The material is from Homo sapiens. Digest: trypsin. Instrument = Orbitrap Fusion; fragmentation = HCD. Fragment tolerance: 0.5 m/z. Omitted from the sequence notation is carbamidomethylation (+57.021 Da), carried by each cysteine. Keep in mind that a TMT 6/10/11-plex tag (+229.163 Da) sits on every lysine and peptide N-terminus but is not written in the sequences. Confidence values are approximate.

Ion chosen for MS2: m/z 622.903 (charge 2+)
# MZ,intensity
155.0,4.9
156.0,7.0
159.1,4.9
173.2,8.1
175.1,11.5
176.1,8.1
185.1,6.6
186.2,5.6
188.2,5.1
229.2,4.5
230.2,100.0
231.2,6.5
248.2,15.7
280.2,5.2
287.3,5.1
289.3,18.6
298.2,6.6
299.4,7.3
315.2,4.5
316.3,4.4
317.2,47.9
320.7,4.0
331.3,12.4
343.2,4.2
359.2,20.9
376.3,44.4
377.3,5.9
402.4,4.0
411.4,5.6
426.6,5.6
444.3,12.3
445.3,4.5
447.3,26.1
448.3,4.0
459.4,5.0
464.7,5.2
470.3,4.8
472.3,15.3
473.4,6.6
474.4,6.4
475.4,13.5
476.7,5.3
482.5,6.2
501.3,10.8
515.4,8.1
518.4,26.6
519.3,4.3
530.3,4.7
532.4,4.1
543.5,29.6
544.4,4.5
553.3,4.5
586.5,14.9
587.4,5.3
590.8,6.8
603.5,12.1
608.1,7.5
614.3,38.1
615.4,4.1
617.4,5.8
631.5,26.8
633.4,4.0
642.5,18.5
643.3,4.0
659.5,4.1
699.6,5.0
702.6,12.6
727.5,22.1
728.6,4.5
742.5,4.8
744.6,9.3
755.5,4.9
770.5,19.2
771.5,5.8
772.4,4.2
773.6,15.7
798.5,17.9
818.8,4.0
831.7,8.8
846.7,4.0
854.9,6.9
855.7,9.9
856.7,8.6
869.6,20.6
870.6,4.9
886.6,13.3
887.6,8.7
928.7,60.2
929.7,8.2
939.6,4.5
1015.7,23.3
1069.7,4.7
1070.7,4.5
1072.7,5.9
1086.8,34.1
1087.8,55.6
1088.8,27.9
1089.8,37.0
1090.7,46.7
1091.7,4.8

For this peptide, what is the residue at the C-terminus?
The residue is lysine (K).

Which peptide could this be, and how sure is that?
{"SPSILAAK": "high, 95%"}

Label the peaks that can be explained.
* 928.7 = y7
* 317.2 = b1
* 376.3 = y1
* 614.3 = prec-H2O^2
* 631.5 = y4
* 518.4 = y3
* 447.3 = y2
* 727.5 = b5
* 359.2 = y1-NH3
* 869.6 = b7
* 770.5 = a6
* 289.3 = a1
* 798.5 = b6
* 586.5 = a4
* 501.3 = b3
* 744.6 = y5
* 831.7 = y6
* 929.7 = y7 iso1
* 377.3 = y1 iso1
* 870.6 = b7 iso1
* 728.6 = b5 iso1
* 519.3 = y3 iso1
* 448.3 = y2 iso1

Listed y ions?
y1, y2, y3, y4, y5, y6 and y7.

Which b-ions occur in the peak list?
b1, b3, b5, b6 and b7.

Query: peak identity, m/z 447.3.
m/z 447.3, ion y2, the last 2 residues (AK), charge 1+.

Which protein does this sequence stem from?
Zinc finger protein 385B (ZNF385B, Q569K4), residues 394 to 401.